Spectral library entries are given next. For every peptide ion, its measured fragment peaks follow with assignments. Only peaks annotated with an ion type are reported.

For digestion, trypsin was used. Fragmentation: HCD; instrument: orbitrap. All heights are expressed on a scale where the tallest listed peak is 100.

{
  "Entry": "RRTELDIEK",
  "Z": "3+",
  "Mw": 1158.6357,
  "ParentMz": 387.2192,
  "mz": [102.06,129.10,130.09,147.11,201.12,229.12,258.14,272.15,276.16,328.70,377.70,442.75,507.27,526.28,639.36,754.39,771.41],
  "rel_int": [58.3,100.0,90.7,65.0,10.3,6.3,17.1,33.4,9.2,15.3,14.3,22.7,29.1,20.0,6.1,27.3,9.6],
  "ann": ["Imm-E","y1-H2O","y1-NH3","y1","int. LD-CO","int. LD","y2-H2O","b4(2+)","y2","b5(2+)","b6-NH3(2+)","b7(2+)","b8(2+)","b4-NH3","b5-NH3","b6-NH3","b6"]
}
Match confidence: very high, 99%

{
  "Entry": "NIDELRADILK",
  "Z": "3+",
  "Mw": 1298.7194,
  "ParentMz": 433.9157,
  "mz": [129.10,130.09,147.11,200.14,260.20,358.23,373.28,414.77,456.26,470.29,479.29,536.81],
  "rel_int": [62.0,73.7,100.0,94.2,32.0,8.6,11.5,15.6,15.6,8.3,20.1,50.8],
  "ann": ["y1-H2O","y1-NH3","y1","a2","y2","y6(2+)","y3","y7(2+)","int. LRAD","y8-H2O(2+)","y8(2+)","y9(2+)"]
}
Match confidence: very high, 99%

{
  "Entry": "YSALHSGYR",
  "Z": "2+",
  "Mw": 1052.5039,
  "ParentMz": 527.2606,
  "mz": [110.07,131.08,136.08,158.09,159.08,175.12,223.11,225.10,233.09,251.10,251.15,301.15,304.13,310.15,322.14,366.69,395.20,402.21,409.22,445.73,482.24,602.27,619.30,732.38,803.42,890.45],
  "rel_int": [40.9,5.3,100.0,4.2,5.9,23.7,18.4,5.8,30.2,12.4,5.1,6.2,25.6,32.4,6.4,7.7,9.5,5.5,4.6,12.3,48.7,6.6,52.3,18.6,20.1,24.9],
  "ann": ["Imm-H","int. SA-CO","Imm-Y","y1-NH3","int. SA","y1","a2","int. HS","b2-H2O","b2","int. LH","y5-H2O(2+)","b3-H2O","y5(2+)","b3","y6(2+)","y3","y7(2+)","int. SALH","y8(2+)","y4","y5-NH3","y5","y6","y7","y8"]
}
Match confidence: very high, 99%